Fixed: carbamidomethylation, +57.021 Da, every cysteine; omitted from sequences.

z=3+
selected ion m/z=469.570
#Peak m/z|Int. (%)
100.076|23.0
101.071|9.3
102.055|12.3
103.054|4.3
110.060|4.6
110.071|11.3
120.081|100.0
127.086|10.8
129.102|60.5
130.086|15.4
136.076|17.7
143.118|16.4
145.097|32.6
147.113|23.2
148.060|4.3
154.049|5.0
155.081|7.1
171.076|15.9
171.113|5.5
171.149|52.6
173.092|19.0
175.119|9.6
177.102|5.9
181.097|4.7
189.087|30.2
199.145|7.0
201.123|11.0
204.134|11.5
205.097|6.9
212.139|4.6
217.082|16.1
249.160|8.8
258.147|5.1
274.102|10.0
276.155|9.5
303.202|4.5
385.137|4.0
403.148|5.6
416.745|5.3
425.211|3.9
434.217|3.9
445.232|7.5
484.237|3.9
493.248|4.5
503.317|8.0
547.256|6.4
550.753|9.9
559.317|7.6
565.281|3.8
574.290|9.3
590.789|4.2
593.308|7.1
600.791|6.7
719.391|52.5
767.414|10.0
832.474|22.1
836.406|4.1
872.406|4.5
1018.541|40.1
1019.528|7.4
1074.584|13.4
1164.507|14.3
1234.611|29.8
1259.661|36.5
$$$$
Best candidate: ATSEGEISEKVEK
Estimated probability: 99%
Alternative assignments: n/a
Monoisotopic mass: 1405.6937 Da | Bonds covered: 8 of 12 | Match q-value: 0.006 | Measured neutral mass: 1405.688 Da | Stretches of unproven order: A1-T2, G5-E6, S8-E9, K10-V11
Annotation: y1 = 147.113, y2 = 276.155, y4 = 503.317, y6 = 719.391, y7 = 832.474, y7 2+ = 416.745, y9 = 1018.541, y10 2+ = 574.290, y11 = 1234.611, b2 = 173.092, y1-H2O = 129.102, y1-NH3 = 130.086, y2-H2O = 258.147, b2-H2O = 155.081, a2 = 145.097, int SEG = 274.102, int SEGE = 403.148, immonium E = 102.055

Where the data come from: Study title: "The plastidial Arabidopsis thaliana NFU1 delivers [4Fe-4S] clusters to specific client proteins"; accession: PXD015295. Organism(s): Arabidopsis thaliana. Recorded for this sample: material: seedlings; time: 14 days; extract: anti-GFP co-immunoprecipitate. Digestion was done with trypsin. For these measurements the instrument was Q Exactive. Fragments with a clear isotope pattern were recalculated as singly charged ions.